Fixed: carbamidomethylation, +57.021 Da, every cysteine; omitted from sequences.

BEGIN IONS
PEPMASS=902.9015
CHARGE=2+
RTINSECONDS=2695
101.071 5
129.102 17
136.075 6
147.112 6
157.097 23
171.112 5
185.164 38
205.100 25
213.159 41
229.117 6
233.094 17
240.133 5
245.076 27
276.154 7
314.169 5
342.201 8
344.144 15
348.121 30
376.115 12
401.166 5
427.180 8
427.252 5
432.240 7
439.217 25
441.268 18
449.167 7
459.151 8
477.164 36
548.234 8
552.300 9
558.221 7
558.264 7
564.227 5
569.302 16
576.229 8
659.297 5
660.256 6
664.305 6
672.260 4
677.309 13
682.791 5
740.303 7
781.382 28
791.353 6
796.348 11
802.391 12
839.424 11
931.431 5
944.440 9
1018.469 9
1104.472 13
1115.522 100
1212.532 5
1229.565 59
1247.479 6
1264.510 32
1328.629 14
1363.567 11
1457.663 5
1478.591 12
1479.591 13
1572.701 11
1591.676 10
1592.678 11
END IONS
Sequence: TMDEVNPSESYIYEK - near certain, 99%
Modifications: none
Monoisotopic mass: 1803.7873 Da
Mass error: +0.6 ppm
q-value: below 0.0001
Neutral mass: 1803.788 Da
Interpreted peaks:
129.102	y1-H2O
136.075	immonium Y
147.112	y1
205.100	a2
229.117	int EV
233.094	b2
245.076	int DE
276.154	y2
344.144	int DEV
348.121	b3
376.115	int MDE
401.166	int PSES
439.217	y3
449.167	a4
459.151	b4-H2O
477.164	b4
548.234	a5
552.300	y4
558.221	b5-H2O
558.264	y9²⁺
564.227	int PSESY
576.229	b5
672.260	b6-H2O
677.309	int PSESYI
802.391	y6
931.431	y7
1018.469	y8
1115.522	y9
1212.532	y10-NH3
1229.565	y10
1328.629	y11
1457.663	y12
1572.701	y13

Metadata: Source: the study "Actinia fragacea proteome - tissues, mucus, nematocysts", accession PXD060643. The biological source of the sample is Actinia fragacea. Experimental condition: material: nematocysts; extract: SDT buffer protein extract, trypsin digest. The protein sample was treated with trypsin for digestion. Instrument for these spectra: Q Exactive HF.